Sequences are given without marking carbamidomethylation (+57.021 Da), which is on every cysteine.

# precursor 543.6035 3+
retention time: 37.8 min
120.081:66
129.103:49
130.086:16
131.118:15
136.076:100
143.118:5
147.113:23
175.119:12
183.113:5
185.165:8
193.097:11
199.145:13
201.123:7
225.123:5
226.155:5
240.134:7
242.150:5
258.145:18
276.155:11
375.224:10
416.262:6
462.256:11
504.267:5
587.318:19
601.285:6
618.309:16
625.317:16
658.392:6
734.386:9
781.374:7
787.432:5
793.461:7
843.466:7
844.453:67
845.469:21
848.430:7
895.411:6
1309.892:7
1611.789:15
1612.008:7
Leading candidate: TPKPYFNYNEVEK, probability 0.99
Formula: C76H109N17O23 | Explained intensity: 58% | Bonds covered: 8 of 12 | Neutral mass: 1627.789 Da | Stretches of unproven order: T1-Y5
Annotated peaks:
Imm-F: 120.081
y1-H2O: 129.103
y1-NH3: 130.086
Imm-Y: 136.076
y1: 147.113
internal PK: 226.155
y2-H2O: 258.145
y2: 276.155
y3: 375.224
y4: 504.267
b5: 587.318
y5-NH3: 601.285
y5: 618.309
b6: 734.386
y6: 781.374
b7: 848.430
y7: 895.411

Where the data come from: Species: Schistosoma mansoni. Conditions of this sample: material: esophageal fragment; time: adult, 45 days after mouse infection. Digestion of the proteins employed trypsin.